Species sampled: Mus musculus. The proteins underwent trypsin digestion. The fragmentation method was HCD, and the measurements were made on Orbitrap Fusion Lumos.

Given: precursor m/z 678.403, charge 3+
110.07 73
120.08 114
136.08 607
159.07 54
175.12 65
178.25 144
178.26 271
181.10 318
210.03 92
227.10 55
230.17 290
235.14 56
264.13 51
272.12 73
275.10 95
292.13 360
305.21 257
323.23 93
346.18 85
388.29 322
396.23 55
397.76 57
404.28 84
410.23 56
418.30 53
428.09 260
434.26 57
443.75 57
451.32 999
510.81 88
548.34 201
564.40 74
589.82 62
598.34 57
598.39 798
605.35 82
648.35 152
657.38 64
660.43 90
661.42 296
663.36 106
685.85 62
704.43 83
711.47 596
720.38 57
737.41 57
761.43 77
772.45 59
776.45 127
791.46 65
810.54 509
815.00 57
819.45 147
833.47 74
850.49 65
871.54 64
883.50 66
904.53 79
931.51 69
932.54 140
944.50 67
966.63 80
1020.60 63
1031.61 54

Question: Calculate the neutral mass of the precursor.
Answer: Computed: 2032.187 Da. Method: (m/z − 1.00728) × 3.

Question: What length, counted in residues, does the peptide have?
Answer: 12 residues.

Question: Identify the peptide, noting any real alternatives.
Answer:
#1 YQLDK[TMTpro]DGVVLFK[TMTpro] (prob. 99%)

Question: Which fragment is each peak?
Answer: imm(F) 120.08; imm(Y) 136.08; a2 264.13; int DGV 272.12; b2-NH3 275.10; b2 292.13; cleaved tag 305.21; y1 451.32; int DK[TMTpro] 548.34; y2 598.39; int LDK[TMTpro] 661.42; int DK[TMTpro]D 663.36; int K[TMTpro]DGV 704.43; y3 711.47; int DK[TMTpro]DG 720.38; int LDK[TMTpro]D 776.45; y4 810.54; y9++ 815.00; y10++ 871.54; y6 966.63

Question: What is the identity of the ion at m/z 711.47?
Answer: m/z 711.47 is identified as y3, representing the last 3 residues (LFK), charge 1+.

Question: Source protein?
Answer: Protein disulfide-isomerase (P4hb, P09103), residues 198 to 209.